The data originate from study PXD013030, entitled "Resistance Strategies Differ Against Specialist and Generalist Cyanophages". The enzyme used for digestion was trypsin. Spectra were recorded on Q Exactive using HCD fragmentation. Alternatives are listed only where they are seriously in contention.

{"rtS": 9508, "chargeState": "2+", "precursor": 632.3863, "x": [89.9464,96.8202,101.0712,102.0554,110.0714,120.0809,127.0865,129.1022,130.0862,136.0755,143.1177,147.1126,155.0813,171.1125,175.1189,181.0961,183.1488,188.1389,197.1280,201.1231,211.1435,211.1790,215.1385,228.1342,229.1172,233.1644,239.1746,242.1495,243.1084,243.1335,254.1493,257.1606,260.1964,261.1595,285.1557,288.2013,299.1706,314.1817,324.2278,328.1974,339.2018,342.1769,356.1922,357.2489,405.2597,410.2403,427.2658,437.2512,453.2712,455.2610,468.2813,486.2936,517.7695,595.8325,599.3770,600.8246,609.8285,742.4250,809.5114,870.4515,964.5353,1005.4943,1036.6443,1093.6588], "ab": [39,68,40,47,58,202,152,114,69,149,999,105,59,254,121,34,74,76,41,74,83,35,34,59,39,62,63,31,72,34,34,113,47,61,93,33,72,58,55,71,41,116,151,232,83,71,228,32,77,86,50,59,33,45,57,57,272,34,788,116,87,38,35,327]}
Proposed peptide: AVGGGIPIIEPLK, very strong, 99%
Modified residues: none
Elemental formula: C59H102N14O16
Theoretical neutral mass: 1262.7598 Da
Intensity explained: 63%
Backbone bonds with an ion: 10 of 12
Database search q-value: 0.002
Measured neutral mass: 1262.758 Da
Stretches of unproven order: A1-V2, P7-I8
Annotation: E immonium (102.0554), y1-H2O (129.1022), y1-NH3 (130.0862), a2 (143.1177), y1 (147.1126), b2 (171.1125), IP-CO internal (183.1488), IP internal (211.1435), IE-CO internal (215.1385), b3 (228.1342), IE internal (243.1335), a4 (257.1606), y2 (260.1964), b4 (285.1557), a5 (314.1817), IPI internal (324.2278), b5 (342.1769), y3 (357.2489), y7(2+) (405.2597), a6 (427.2658), b6-H2O (437.2512), PIIE internal (453.2712), b6 (455.2610), y4-H2O (468.2813), y4 (486.2936), y5 (599.3770), y7 (809.5114), y10 (1036.6443), y11 (1093.6588)